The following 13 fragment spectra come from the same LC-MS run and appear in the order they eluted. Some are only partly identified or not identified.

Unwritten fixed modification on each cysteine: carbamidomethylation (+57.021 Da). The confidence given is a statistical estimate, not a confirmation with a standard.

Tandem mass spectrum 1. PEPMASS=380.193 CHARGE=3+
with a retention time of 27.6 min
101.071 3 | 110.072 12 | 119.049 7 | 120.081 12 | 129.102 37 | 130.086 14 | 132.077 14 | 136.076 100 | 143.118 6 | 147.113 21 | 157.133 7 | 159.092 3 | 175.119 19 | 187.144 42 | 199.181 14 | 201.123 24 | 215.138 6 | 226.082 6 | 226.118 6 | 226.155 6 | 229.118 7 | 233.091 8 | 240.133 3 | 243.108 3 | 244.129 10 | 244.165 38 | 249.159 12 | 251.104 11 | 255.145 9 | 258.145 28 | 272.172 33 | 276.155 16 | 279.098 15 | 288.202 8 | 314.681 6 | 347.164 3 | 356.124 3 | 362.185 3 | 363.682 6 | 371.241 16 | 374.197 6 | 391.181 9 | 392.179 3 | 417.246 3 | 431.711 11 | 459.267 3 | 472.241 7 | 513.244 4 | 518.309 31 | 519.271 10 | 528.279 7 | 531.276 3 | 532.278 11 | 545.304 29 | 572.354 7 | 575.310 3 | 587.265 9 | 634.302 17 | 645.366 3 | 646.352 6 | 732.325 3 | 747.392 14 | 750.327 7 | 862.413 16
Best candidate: LYDLDKDEK, firm
Explained intensity: 40%
Bonds covered: 8 of 8
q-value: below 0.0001
Protein: Calcineurin B homologous protein 1 (CHP1, Q99653)
Residues: 121-129
Protein's organism: Homo sapiens
Fragment assignments:
  129.10 y1-H2O+
  130.09 y1-NH3+
  136.08 imm. Y
  147.11 y1+
  249.16 a2+
  258.15 y2-H2O+
  276.16 y2+
  374.20 y6++
  391.18 y3+
  392.18 b3+
  431.71 y7++
  472.24 int DLDK
  513.24 y8++
  519.27 y4+
  634.30 y5+
  747.39 y6+
  862.41 y7+

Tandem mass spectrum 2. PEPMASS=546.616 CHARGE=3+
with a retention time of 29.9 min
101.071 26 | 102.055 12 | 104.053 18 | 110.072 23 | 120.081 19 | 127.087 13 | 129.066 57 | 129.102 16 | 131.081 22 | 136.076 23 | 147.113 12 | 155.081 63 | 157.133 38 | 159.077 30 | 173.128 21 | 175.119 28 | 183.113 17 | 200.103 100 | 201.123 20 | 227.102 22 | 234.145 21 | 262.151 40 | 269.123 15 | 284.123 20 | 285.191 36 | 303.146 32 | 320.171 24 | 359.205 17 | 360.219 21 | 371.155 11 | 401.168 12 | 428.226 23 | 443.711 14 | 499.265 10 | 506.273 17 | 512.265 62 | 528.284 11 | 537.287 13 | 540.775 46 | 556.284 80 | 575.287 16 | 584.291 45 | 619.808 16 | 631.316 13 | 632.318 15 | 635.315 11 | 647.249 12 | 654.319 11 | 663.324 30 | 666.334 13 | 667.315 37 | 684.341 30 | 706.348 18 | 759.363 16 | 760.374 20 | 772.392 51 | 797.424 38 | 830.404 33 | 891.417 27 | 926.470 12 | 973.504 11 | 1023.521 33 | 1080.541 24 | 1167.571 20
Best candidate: AGAISASGPELQGAGHSK, good
Explained intensity: 64%
Bonds covered: 15 of 17
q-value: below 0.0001
Protein: Neuroblast differentiation-associated protein AHNAK (AHNAK, Q09666)
Residues: 226-243
Protein's organism: Homo sapiens
Fragment assignments:
  101.07 a2+
  102.06 imm. E
  110.07 imm. H
  127.09 int GP-CO
  129.07 b2+
  129.10 y1-H2O+
  131.08 int SA-CO
  147.11 y1+
  155.08 int GP
  159.08 int SA
  173.13 int IS-CO
  183.11 int IS-H2O
  200.10 b3+
  201.12 int IS
  227.10 int PE
  234.15 y2+
  284.12 int GPE
  371.16 int SGPE
  428.23 y4+
  499.27 y5+
  512.27 y10++
  540.78 y11++
  556.28 y6+
  575.29 y12-H2O++
  584.29 y12++
  619.81 y13++
  654.32 y14-H2O++
  663.32 y14++
  666.33 y7-H2O+
  667.32 y7-NH3+
  684.34 y7+
  797.42 y8+
  926.47 y9+
  1023.52 y10+
  1080.54 y11+
  1167.57 y12+
Apparently also in the isolation window: ESSSHHPGIAEFPSR, charge 3, m/z 546.59; its peaks: y1+ 175.12, y2+ 262.15, y3+ 359.21, y4+ 506.27, y5+ 635.32, y6+ 706.35, y9+ 973.50

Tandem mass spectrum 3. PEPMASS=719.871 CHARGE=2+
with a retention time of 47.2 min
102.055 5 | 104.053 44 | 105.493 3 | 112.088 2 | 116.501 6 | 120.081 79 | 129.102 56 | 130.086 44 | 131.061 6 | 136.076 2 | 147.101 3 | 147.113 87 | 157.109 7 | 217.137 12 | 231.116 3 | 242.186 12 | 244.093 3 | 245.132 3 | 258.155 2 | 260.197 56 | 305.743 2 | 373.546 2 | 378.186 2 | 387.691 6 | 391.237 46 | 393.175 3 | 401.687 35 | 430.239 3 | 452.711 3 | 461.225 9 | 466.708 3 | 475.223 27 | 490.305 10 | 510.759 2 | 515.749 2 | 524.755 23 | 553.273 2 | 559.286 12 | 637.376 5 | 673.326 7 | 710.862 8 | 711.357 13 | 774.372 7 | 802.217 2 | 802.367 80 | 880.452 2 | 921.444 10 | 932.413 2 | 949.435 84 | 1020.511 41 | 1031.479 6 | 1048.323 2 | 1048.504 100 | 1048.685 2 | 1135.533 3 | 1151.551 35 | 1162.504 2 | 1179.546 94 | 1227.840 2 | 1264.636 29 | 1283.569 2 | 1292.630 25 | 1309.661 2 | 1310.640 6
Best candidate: RTTAENEFVMLK, firm
Explained intensity: 94%
Bonds covered: 9 of 11
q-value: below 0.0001
Protein: Keratin, type II cytoskeletal 5 (KRT5, P13647)
Residues: 265-276
Protein's organism: Homo sapiens
Fragment assignments:
  102.06 imm. E
  104.05 imm. M
  112.09 imm. R-NH3
  120.08 imm. F
  129.10 y1-H2O+
  130.09 y1-NH3+
  147.11 y1+
  217.14 int ML-CO
  231.12 int VM
  242.19 y2-H2O+
  244.09 int EN
  245.13 int ML
  258.16 b2+
  260.20 y2+
  378.19 int FVM
  391.24 y3+
  393.18 b7-NH3++
  401.69 b7++
  430.24 b4+
  466.71 b8-NH3++
  475.22 b8++
  490.31 y4+
  515.75 b9-H2O++
  524.76 b9++
  559.29 b5+
  637.38 y5+
  673.33 b6+
  710.86 precursor-H2O++
  711.36 precursor-NH3++
  774.37 a7+
  802.37 b7+
  880.45 y7+
  921.44 a8+
  932.41 b8-NH3+
  949.44 b8+
  1020.51 a9+
  1031.48 b9-NH3+
  1048.50 b9+
  1151.55 a10+
  1179.55 b10+
  1264.64 a11+
  1292.63 b11+

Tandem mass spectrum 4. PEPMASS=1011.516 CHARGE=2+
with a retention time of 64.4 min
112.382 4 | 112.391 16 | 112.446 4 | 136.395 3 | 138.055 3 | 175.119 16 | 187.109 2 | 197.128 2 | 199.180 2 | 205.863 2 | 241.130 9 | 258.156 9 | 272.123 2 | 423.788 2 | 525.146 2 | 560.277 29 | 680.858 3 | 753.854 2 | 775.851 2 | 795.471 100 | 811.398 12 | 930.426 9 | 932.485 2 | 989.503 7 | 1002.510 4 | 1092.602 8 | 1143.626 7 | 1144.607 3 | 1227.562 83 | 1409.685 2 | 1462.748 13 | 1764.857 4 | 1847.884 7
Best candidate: TRPVILDPAEPTGDVGGGDR, good
Explained intensity: 77%
Bonds covered: 5 of 19
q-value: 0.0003
Protein: 2'-5'-oligoadenylate synthase 2 (OAS2, P29728)
Residues: 631-650
Protein's organism: Homo sapiens
Fragment assignments:
  175.12 y1+
  197.13 int PV
  241.13 b2-NH3+
  258.16 b2+
  272.12 int GDV
  560.28 y6+
  795.47 b7+
  930.43 y10+
  1002.51 precursor-H2O++
  1092.60 b10+
  1227.56 y13+
  1462.75 b14+
  1764.86 y18+

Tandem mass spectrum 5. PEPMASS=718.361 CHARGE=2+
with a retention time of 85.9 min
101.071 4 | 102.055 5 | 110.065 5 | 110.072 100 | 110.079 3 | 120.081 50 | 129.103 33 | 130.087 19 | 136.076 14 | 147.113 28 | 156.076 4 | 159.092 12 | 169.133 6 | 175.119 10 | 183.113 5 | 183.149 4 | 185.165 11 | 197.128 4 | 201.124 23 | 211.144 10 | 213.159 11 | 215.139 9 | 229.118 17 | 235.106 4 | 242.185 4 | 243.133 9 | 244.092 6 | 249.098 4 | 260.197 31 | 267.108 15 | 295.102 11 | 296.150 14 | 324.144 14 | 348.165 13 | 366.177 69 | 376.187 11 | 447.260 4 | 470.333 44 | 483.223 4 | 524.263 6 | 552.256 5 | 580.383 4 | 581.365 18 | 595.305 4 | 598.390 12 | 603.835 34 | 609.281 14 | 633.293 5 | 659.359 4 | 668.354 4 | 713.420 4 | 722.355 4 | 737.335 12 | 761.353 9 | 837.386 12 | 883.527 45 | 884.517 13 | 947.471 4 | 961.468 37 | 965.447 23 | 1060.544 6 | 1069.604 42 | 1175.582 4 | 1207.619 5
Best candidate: LDFVSLQQENSR, firm
Explained intensity: 18%
Bonds covered: 6 of 11
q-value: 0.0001
Protein: Isoform 3 of Dystonin (DST, Q03001-3)
Residues: 1777-1788
Protein's organism: Homo sapiens
Fragment assignments:
  101.07 imm. Q
  102.06 imm. E
  120.08 imm. F
  175.12 y1+
  201.12 a2+
  229.12 b2+
  376.19 b3+
  595.31 y10-H2O++
  633.29 y5+
  761.35 y6+
  961.47 y8+
Apparently also in the isolation window: VEHWGLDQPLLK, charge 2, m/z 717.89; its peaks: y1+ 147.11, y2+ 260.20, b3+ 366.18, y4+ 470.33, b4+ 552.26, y5+ 598.39, b5+ 609.28, y6+ 713.42, b7+ 837.39, y8+ 883.53, b8+ 965.45, y9+ 1069.60, b10+ 1175.58

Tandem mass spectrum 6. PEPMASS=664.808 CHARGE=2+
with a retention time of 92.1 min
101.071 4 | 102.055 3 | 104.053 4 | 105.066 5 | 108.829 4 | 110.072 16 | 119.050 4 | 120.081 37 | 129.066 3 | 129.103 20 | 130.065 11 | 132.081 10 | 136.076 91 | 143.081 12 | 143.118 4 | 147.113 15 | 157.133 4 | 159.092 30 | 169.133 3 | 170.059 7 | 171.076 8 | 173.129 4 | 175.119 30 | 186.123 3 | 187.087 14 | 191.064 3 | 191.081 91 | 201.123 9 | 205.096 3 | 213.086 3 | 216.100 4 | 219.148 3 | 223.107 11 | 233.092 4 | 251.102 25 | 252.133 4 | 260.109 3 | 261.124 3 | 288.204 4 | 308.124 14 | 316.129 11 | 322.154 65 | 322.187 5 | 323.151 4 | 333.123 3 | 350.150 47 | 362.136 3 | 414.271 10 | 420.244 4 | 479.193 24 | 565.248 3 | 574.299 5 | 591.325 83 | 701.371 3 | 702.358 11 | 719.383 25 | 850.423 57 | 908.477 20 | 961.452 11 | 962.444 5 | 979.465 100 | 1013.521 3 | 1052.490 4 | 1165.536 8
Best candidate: YWEMQPATFR, firm
Explained intensity: 63%
Bonds covered: 7 of 9
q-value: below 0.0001
Protein: Asporin (ASPN, Q9BXN1)
Residues: 356-365
Protein's organism: Homo sapiens
Fragment assignments:
  101.07 imm. Q
  102.06 imm. E
  104.05 imm. M
  120.08 imm. F
  136.08 imm. Y
  159.09 imm. W
  175.12 y1+
  316.13 int WE
  322.15 a2+
  322.19 y2+
  350.15 b2+
  479.19 b3+
  574.30 y5-NH3+
  591.33 y5+
  701.37 y6-H2O+
  702.36 y6-NH3+
  719.38 y6+
  850.42 y7+
  961.45 y8-H2O+
  962.44 y8-NH3+
  979.47 y8+
  1165.54 y9+

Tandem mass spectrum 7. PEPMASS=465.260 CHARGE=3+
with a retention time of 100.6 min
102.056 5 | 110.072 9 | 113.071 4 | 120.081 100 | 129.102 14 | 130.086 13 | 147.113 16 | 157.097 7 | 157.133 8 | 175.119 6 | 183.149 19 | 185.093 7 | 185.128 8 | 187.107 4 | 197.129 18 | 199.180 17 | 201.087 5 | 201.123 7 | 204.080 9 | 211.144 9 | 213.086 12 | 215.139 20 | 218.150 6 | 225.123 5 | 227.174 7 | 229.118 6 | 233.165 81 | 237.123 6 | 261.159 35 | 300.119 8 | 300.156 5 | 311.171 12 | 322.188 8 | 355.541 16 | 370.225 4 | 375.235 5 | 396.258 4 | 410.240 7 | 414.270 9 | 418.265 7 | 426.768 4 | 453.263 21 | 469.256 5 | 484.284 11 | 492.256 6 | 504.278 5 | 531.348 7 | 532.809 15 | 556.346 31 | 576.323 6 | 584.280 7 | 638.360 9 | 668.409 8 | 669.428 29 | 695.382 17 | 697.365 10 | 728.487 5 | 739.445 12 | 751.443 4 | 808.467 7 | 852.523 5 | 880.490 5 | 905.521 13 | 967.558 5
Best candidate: ELSPDIAHLASLK, firm
Explained intensity: 26%
Bonds covered: 9 of 12
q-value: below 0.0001
Protein: Leucine-rich repeat-containing protein 47 (LRRC47, Q8N1G4)
Residues: 193-205
Protein's organism: Homo sapiens
Fragment assignments:
  102.06 a1+
  110.07 imm. H
  129.10 y1-H2O+
  130.09 y1-NH3+
  147.11 y1+
  201.12 y4-NH3++
  215.14 a2+
  225.12 b2-H2O+
  300.12 int SPD
  300.16 int DIA
  322.19 int IAH
  355.54 y10+++
  370.23 y7++
  418.27 y4+
  426.77 y8++
  484.28 y9++
  531.35 y5+
  532.81 y10++
  576.32 y11++
  668.41 y6+
  739.45 y7+
  852.52 y8+
  967.56 y9+

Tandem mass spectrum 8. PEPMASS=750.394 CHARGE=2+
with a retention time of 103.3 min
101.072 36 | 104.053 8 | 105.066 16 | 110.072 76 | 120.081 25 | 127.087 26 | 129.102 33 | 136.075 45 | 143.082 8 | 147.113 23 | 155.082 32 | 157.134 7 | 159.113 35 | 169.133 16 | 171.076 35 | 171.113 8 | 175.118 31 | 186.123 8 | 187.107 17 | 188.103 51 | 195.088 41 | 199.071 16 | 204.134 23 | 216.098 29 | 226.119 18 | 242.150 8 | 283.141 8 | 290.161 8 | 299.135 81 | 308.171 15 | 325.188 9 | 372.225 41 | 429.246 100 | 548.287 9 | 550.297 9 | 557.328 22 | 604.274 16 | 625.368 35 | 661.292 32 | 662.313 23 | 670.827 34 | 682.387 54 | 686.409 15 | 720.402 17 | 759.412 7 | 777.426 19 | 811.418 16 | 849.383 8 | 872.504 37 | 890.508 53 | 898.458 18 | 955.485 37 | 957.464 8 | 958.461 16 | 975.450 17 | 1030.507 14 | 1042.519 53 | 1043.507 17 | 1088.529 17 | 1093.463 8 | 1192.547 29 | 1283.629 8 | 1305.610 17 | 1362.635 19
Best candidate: LGLQLNSLGPEACK, good
Explained intensity: 11%
Bonds covered: 6 of 13
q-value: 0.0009
Protein: NLR family member X1 (NLRX1, Q86UT6)
Residues: 755-768
Protein's organism: Homo sapiens
Fragment assignments:
  101.07 imm. Q
  129.10 y1-H2O+
  147.11 y1+
  171.11 b2+
  604.27 y5+
  661.29 y6+
  975.45 y9+
  1088.53 y10+

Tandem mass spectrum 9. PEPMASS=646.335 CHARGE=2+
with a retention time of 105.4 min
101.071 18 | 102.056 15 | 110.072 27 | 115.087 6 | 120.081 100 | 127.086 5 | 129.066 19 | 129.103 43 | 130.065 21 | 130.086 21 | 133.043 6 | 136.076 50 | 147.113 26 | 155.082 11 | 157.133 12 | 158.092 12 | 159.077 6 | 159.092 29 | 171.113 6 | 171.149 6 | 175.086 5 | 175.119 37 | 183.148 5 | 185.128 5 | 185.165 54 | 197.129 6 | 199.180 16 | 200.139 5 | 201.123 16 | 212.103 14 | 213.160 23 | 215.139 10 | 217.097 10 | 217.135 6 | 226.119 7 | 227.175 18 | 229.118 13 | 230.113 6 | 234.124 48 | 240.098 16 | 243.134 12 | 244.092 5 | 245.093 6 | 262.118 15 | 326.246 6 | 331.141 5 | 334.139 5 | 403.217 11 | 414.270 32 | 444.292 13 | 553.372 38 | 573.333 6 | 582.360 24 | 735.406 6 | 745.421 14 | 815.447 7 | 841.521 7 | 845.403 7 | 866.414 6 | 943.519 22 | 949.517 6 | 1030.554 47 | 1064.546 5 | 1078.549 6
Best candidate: NFSGAELEGLVR, firm
Explained intensity: 31%
Bonds covered: 5 of 11
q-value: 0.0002
Protein: Vesicle-fusing ATPase (NSF, P46459)
Residues: 435-446
Protein's organism: Homo sapiens
Fragment assignments:
  102.06 imm. E
  120.08 imm. F
  158.09 y1-NH3+
  175.12 y1+
  234.12 a2+
  245.09 b2-NH3+
  262.12 b2+
  331.14 b3-H2O+
  444.29 y4+
  573.33 y5+
  943.52 y9+
  1030.55 y10+

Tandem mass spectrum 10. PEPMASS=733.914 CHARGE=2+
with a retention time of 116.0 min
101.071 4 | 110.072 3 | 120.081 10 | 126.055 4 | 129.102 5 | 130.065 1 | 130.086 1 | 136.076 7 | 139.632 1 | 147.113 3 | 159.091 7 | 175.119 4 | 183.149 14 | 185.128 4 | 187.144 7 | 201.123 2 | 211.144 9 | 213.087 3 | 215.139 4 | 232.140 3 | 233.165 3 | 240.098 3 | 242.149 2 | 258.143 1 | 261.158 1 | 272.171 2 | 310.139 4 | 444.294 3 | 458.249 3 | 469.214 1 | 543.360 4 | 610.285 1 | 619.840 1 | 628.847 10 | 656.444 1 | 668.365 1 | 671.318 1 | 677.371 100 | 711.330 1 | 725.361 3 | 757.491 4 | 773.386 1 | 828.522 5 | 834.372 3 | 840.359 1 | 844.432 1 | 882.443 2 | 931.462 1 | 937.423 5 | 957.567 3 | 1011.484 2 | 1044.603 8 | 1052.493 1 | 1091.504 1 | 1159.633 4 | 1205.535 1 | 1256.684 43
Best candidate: IPPDSEATLVLVGR, firm
Explained intensity: 70%
Bonds covered: 12 of 13
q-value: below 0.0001
Protein: Band 3 anion transport protein (SLC4A1, P02730)
Residues: 220-233
Protein's organism: Homo sapiens
Fragment assignments:
  175.12 y1+
  183.15 a2+
  187.14 int TL-CO
  211.14 b2+
  213.09 int PD
  215.14 int TL
  232.14 y2+
  310.14 int PPD
  444.29 y4+
  543.36 y5+
  619.84 y12-H2O++
  628.85 y12++
  656.44 y6+
  668.37 y13-H2O++
  677.37 y13++
  757.49 y7+
  828.52 y8+
  957.57 y9+
  1044.60 y10+
  1159.63 y11+
  1256.68 y12+

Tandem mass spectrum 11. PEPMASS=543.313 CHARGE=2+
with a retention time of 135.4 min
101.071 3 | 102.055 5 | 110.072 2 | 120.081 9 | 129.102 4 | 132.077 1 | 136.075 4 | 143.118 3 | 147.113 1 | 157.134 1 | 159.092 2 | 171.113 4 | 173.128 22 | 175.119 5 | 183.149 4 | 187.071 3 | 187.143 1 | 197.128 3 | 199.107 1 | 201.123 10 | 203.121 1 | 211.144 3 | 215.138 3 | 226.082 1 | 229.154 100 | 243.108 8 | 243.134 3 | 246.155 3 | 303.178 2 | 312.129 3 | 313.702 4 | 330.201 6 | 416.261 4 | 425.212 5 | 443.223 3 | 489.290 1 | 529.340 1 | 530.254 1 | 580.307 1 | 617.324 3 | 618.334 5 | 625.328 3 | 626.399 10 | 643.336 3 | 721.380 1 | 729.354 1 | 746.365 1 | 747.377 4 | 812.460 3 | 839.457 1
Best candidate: KEGGALRAQR, fair; or REDRLLQR, speculative
Fragment assignments (best match):
  101.07 imm. Q
  102.06 imm. E
  175.12 y1+
  303.18 y2+
  425.21 b5-H2O+
  443.22 b5+

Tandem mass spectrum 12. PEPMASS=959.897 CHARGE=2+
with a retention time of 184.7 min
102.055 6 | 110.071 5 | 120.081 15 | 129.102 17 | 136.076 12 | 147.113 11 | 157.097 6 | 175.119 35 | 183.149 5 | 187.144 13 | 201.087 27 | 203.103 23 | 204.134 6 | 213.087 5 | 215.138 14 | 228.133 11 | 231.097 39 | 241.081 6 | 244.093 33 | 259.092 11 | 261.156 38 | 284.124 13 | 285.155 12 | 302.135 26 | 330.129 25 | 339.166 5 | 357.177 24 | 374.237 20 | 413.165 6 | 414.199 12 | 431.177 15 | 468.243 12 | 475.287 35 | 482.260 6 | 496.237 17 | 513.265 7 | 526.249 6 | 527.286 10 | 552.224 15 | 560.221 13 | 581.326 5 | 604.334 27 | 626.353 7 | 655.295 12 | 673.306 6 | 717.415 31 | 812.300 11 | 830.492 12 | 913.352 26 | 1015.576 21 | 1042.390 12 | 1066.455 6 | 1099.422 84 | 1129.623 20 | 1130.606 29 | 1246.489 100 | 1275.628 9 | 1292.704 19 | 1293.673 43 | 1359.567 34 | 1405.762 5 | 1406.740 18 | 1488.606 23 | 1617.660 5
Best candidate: TEAEELFGETMEMMDR, firm
Explained intensity: 50%
Bonds covered: 11 of 15
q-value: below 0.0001
Protein: Laminin subunit beta-3 (LAMB3, Q13751)
Residues: 1110-1125
Protein's organism: Homo sapiens
Fragment assignments:
  102.06 imm. E
  120.08 imm. F
  175.12 y1+
  201.09 int EA
  203.10 a2+
  213.09 b2-H2O+
  231.10 b2+
  241.08 int EE-H2O
  259.09 int EE
  284.12 b3-H2O+
  302.14 b3+
  330.13 int EAE
  413.17 b4-H2O+
  431.18 b4+
  552.22 y4+
  560.22 b5+
  655.30 b6-H2O+
  673.31 b6+
  812.30 y6+
  913.35 y7+
  1042.39 y8+
  1099.42 y9+
  1246.49 y10+
  1359.57 y11+
  1488.61 y12+
  1617.66 y13+

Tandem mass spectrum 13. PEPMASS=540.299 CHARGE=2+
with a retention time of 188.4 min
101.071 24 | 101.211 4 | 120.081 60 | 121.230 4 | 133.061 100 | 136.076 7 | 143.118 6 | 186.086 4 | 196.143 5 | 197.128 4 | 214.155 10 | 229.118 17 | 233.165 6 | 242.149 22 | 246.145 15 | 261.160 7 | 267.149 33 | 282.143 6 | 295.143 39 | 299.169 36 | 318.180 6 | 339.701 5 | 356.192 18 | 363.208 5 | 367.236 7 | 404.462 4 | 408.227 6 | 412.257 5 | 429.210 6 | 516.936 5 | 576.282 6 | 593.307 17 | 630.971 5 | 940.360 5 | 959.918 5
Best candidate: NALLVQHER, fair
Fragment assignments:
  101.07 imm. Q
  186.09 b2+
  282.14 b3-NH3+
  299.17 b3+
  412.26 b4+

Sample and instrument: The sample originates from Homo sapiens. Recorded for this sample: material: tumor tissue; clinical group: papillary craniopharyngioma. The digesting enzyme was trypsin. Instrument = Q Exactive Plus; fragmentation = HCD.